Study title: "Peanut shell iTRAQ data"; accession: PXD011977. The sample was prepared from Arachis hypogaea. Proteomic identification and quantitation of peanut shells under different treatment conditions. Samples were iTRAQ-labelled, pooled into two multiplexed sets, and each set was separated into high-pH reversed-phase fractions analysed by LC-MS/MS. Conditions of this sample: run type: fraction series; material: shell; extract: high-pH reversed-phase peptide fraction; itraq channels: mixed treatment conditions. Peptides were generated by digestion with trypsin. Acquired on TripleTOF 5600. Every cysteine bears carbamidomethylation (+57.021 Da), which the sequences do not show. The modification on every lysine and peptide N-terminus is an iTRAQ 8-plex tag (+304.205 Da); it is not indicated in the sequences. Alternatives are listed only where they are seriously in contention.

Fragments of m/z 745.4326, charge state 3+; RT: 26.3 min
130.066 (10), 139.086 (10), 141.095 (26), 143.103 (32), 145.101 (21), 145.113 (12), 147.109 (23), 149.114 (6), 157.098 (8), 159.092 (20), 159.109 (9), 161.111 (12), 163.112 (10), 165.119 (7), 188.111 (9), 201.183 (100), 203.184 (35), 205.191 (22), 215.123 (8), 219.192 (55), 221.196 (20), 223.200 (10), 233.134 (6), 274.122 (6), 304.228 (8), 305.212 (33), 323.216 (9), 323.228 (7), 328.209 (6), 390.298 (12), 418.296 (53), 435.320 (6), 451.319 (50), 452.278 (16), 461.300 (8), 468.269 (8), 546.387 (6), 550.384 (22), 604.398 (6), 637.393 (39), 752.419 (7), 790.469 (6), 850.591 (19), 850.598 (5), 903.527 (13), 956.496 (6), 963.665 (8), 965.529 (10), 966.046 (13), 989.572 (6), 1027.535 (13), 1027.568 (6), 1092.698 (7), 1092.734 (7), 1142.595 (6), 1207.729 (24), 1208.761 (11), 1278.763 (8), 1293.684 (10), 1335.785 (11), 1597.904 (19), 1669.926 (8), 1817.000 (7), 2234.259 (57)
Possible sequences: {"IKLEDAGFDWK": "almost certain"}
Modified residues: only the fixed ones | Chemical formula: C83[13C]21H164N23[15N]3O27 | Explained intensity: 31% | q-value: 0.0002
Annotation:
451.319  y1 +K
637.393  y2 +W
752.419  y3 +D
956.496  y5 +GF
1027.535  y6 +A
1142.595  y7 +D
1817.000  y10 +KLE
418.296  b1 +I
850.598  b2 +K
963.665  b3 +L
1092.734  b4 +E
1207.729  b5 +D
1278.763  b6 +A
1335.785  b7 +G
1597.904  b9 +FD
390.298  a1
159.092  W immonium
305.212  cleaved tag